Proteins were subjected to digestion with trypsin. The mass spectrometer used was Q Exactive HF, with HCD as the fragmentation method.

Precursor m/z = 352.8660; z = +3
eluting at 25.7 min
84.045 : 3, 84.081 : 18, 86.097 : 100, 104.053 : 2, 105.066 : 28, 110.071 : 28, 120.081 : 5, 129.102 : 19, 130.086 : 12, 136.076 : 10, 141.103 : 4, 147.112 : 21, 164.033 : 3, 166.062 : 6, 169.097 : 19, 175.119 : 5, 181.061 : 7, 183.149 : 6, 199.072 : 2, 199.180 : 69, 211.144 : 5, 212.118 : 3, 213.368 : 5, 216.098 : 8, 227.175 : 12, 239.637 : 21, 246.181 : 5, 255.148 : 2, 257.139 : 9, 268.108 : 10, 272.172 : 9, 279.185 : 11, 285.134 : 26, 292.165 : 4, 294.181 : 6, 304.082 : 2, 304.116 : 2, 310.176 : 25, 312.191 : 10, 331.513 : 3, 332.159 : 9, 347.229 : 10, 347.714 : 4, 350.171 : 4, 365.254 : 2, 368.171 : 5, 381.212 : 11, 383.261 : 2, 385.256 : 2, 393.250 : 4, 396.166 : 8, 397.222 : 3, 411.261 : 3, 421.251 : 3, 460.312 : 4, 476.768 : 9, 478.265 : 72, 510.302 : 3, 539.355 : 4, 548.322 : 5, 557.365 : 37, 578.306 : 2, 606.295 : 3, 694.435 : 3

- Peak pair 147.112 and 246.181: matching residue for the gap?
  The match is valine (V): gap 99.069, residue mass 99.068.

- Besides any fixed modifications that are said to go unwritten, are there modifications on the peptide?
  Negative.

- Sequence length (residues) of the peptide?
  The peptide has 9 residues.

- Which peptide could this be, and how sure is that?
  SQFHPLTVK (confident)

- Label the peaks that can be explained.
  86.097 imm. L/I
557.365 y5
110.071 imm. H
147.112 y1
129.102 y1-H2O
84.081 imm. K-NH3
130.086 y1-NH3
279.185 y5 2+
347.229 y3
312.191 PLT internal
476.768 y8-NH3 2+
216.098 b2
294.181 PLT-H2O internal
246.181 y2
120.081 imm. F
347.714 y6 2+
460.312 y4
539.355 y5-H2O
421.251 y7 2+
84.045 imm. Q-NH3
411.261 PLTV internal
694.435 y6
199.072 b2-NH3

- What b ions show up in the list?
  b2.

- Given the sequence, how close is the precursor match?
  Calc. m/z 352.8661, error -0.2 ppm.